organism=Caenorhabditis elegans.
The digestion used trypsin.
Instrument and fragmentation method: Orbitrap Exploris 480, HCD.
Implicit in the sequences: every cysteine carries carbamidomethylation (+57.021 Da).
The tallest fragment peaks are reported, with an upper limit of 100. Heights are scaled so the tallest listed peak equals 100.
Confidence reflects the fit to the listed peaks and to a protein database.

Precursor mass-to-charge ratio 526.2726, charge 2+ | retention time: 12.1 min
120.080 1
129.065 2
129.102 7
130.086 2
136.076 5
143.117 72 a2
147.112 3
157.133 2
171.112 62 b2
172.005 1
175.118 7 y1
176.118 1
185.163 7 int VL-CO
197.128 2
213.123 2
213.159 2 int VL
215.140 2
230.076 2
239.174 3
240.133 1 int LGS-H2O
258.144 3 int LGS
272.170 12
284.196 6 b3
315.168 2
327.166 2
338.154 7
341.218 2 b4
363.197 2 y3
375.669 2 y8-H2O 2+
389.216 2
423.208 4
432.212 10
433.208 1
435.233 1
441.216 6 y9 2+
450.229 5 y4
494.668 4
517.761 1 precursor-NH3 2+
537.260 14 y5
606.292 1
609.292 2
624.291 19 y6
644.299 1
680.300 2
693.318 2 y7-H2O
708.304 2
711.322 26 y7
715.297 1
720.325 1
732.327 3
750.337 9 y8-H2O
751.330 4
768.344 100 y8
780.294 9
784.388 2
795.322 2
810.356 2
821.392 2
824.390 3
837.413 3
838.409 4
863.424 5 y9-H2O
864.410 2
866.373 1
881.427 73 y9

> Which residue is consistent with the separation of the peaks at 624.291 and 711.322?
With a residue mass of 87.032, serine (S) matches the gap of 87.031.

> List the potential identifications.
AVLGSSSSTSR (confidence 0.99)

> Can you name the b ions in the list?
b2, b3 and b4.

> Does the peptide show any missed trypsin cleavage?
No site was missed.